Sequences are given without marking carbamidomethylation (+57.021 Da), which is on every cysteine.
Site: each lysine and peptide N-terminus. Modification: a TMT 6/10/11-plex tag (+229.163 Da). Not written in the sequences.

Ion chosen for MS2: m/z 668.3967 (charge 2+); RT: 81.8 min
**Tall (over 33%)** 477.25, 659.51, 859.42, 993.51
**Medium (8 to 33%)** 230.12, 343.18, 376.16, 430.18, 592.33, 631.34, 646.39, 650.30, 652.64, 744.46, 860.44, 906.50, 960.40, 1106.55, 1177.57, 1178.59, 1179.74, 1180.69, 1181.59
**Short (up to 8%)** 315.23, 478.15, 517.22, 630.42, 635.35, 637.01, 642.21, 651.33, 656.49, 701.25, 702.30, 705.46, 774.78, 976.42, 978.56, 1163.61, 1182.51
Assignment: LSSNLDTK
Posterior probability: 99%
PTMs: only the fixed ones | Chemical formula: C52[13C]8H104N12[15N]2O19 | Explained intensity: 66% | Bond coverage: 7 of 7 | Organism: Mus musculus | Order taken from the database: none
Peak annotations: 315.23 a1, 343.18 b1, 376.16 y1, 430.18 b2, 477.25 y2, 478.15 y2 isotope, 517.22 b3, 592.33 y3, 631.34 b4, 659.51 p-H2O^2, 705.46 y4, 744.46 b5, 859.42 b6, 860.44 b6 isotope, 906.50 y6, 960.40 b7, 976.42 y7-NH3, 993.51 y7

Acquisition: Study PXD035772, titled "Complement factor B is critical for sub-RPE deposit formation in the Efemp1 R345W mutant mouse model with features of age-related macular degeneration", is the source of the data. The sample was sourced from Mus musculus. Enzymatic digestion was performed using trypsin. Instrument: Orbitrap Fusion Lumos; fragmentation: CID. Fragment tolerance: 0.5 m/z.